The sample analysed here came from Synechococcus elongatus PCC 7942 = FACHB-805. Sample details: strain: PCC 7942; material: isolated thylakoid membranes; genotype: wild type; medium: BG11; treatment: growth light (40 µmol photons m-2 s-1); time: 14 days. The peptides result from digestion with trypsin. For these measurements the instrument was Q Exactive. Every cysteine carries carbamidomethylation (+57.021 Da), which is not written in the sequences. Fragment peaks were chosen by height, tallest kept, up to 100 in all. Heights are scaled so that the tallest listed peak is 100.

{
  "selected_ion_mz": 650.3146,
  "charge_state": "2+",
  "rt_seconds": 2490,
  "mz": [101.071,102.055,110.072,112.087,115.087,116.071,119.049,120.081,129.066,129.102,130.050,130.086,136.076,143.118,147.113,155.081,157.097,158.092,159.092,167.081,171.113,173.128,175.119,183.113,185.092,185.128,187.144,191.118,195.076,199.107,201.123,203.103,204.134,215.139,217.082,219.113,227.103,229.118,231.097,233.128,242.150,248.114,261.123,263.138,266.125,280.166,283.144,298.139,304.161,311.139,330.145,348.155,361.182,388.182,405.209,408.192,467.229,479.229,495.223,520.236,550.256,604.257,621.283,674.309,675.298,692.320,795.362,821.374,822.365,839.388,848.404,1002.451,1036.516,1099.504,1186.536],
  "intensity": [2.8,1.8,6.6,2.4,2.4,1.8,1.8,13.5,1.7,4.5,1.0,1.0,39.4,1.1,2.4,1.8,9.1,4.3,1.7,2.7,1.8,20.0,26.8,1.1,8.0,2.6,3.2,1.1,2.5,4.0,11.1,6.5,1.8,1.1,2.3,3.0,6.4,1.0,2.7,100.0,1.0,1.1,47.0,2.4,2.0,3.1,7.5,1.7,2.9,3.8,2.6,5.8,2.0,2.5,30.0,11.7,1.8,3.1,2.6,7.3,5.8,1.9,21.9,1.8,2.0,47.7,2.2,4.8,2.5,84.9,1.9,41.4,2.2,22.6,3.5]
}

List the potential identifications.
1) ISPYFATDTER: 99%

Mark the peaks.
y1 175.119 | y2 304.161 | y3 405.209 | y4 520.236 | y5 621.283 | y6 692.320 | y7 839.388 | y8 1002.451 | y9 1099.504 | y9++ 550.256 | y10 1186.536 | b2 201.123 | y1-NH3 158.092 | y3-NH3 388.182 | y5-NH3 604.257 | y6-H2O 674.309 | y6-NH3 675.298 | y7-H2O 821.374 | y7-NH3 822.365 | b2-H2O 183.113 | b3-H2O 280.166 | a2 173.128 | internal-SP-CO 157.097 | internal-SP-H2O 167.081 | internal-SP 185.092 | internal-FA-CO 191.118 | internal-TE-CO 203.103 | internal-TD 217.082 | internal-FA 219.113 | internal-TE 231.097 | internal-PY-CO 233.128 | internal-PY 261.123 | internal-YF-CO 283.144 | internal-YF 311.139 | internal-SPY-H2O 330.145 | internal-SPY 348.155 | internal-PYF 408.192 | internal-PYFA 479.229 | internal-SPYF 495.223 | Imm-E 102.055 | Imm-R-NH3 112.087 | Imm-F 120.081 | Imm-Y 136.076

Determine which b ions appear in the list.
b2.

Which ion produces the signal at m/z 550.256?
m/z 550.256 represents y9++, namely the last 9 residues (PYFATDTER), charge 2+.

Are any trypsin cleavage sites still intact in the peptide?
Missed sites: 0.

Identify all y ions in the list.
y1, y2, y3, y4, y5, y6, y7, y8, y9 and y10.